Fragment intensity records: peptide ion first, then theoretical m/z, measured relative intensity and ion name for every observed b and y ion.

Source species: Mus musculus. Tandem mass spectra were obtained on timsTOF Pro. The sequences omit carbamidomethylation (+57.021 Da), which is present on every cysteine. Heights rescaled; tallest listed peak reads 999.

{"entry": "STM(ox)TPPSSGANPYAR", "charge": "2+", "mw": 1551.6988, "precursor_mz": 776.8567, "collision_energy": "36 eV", "mz": [336.122,437.170,506.272,534.223,620.315,631.276,691.352,718.308,748.374,805.340,835.406,862.361,922.438,1019.490,1047.441], "intensity": [664,845,372,266,303,234,351,53,999,266,600,133,159,64,372], "assignment": ["b3","b4","y4","b5","y5","b6","y6","b7","y7","b8","y8","b9","y9","y10","b11"]}

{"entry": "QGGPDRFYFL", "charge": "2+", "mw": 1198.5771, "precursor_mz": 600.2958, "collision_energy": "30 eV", "mz": [745.403,758.358,921.421,957.483,1014.504,1068.490,1071.526], "intensity": [554,742,797,621,810,945,999], "assignment": ["y5","b7","b8","y7","y8","b9","y9"]}

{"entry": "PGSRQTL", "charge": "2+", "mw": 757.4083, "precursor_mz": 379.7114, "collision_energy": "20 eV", "mz": [361.208,398.215,517.309,526.273,604.341,627.321,661.363], "intensity": [51,46,56,40,155,84,999], "assignment": ["y3","b4","y4","b5","y5","b6","y6"]}